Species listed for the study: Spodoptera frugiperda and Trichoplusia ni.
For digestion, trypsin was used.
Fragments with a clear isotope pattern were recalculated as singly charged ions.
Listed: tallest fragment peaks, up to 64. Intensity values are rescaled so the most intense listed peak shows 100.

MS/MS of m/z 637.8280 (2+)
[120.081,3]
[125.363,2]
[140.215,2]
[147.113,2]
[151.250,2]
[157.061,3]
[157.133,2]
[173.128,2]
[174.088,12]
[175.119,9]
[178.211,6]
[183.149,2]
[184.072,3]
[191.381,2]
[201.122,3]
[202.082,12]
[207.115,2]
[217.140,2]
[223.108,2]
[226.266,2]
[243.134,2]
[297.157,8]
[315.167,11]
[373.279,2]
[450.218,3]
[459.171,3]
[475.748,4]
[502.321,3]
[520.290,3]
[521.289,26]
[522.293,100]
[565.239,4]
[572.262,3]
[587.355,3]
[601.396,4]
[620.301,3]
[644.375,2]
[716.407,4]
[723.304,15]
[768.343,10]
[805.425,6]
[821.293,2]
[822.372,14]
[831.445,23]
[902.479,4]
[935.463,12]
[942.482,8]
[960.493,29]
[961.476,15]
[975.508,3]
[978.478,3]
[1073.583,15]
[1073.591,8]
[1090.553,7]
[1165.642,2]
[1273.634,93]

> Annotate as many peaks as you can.
147.113 is y1 +K | 373.279 is y3 +LI | 502.321 is y4 +E | 601.396 is y5 +V | 716.407 is y6 +D | 831.445 is y7 +N[Deamidated] | 960.493 is y8 +E | 1073.583 is y9 +I | 202.082 is b2 +NS | 315.167 is b3 +I | 942.482 is y8-H2O | 184.072 is b2-H2O | 297.157 is b3-H2O | 174.088 is a2 | 459.171 is int(EN[Deamidated]DV)

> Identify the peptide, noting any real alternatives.
NSIEN[Deamidated]DVELIK (0.99)

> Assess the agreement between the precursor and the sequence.
m/z (calc) = 637.8274; error = +1.0 ppm.